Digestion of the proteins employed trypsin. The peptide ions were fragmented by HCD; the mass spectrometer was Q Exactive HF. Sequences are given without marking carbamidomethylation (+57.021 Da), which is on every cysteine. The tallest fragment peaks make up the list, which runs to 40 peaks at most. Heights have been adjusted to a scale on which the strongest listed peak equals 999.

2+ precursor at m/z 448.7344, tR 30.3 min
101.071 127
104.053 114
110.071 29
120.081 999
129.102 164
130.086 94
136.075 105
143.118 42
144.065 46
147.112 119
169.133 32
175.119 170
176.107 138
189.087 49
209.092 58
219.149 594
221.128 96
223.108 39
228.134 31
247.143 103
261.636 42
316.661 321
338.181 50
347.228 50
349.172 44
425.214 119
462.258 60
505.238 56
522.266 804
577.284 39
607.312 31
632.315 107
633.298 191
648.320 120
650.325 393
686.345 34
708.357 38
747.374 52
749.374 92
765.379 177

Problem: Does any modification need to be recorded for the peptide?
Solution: The answer is no.

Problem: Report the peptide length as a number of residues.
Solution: 7 residues long.

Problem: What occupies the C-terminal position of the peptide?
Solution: The residue is arginine (R).

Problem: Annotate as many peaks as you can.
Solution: 101.07 imm. Q | 120.08 imm. F | 136.08 imm. Y | 175.12 y1 | 219.15 a2 | 228.13 internal-VQ | 247.14 b2 | 261.64 y4^2 | 316.66 y5-H2O^2 | 338.18 y2 | 425.21 y3 | 505.24 y4-NH3 | 522.27 y4 | 632.32 y5-H2O | 633.30 y5-NH3 | 650.33 y5

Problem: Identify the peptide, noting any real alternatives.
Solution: FVQPSYR (99%)
Probable co-eluting peptide: FTADLSDK (2+), giving 147.11 y1 | 349.17 y3 | 462.26 y4 | 577.28 y5 | 648.32 y6